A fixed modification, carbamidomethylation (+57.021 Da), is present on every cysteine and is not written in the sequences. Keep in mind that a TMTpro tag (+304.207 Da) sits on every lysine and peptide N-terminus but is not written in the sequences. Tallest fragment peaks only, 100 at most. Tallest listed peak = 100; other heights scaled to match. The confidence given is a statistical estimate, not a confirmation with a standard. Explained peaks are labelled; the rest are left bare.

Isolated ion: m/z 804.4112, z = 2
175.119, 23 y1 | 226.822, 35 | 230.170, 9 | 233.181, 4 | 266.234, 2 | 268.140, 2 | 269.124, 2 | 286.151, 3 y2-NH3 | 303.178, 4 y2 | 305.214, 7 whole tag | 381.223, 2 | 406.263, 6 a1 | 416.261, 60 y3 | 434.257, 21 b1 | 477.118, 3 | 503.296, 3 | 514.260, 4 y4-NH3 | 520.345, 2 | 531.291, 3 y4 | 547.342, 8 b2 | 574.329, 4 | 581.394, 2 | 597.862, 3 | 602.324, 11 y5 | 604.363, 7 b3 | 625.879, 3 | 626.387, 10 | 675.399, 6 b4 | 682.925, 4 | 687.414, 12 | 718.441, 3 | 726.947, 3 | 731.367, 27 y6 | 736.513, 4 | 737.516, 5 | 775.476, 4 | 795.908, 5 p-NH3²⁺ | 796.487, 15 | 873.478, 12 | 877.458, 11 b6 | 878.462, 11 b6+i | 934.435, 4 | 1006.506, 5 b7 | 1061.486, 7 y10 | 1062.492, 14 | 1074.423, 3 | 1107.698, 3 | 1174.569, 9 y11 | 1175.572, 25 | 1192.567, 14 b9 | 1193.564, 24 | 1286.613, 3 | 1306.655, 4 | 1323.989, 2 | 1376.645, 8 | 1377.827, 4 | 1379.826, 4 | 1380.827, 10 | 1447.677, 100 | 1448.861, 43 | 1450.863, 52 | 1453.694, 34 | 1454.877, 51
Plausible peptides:
* ELGASDEADLQR, confident
Intensity explained: 32%; Cleavages seen: 10 of 11; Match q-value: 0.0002; Precursor neutral mass: 1606.808 Da; Order taken from the database: S5-D6

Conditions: Enzyme used for proteolysis: trypsin. Recorded on Orbitrap Fusion Lumos.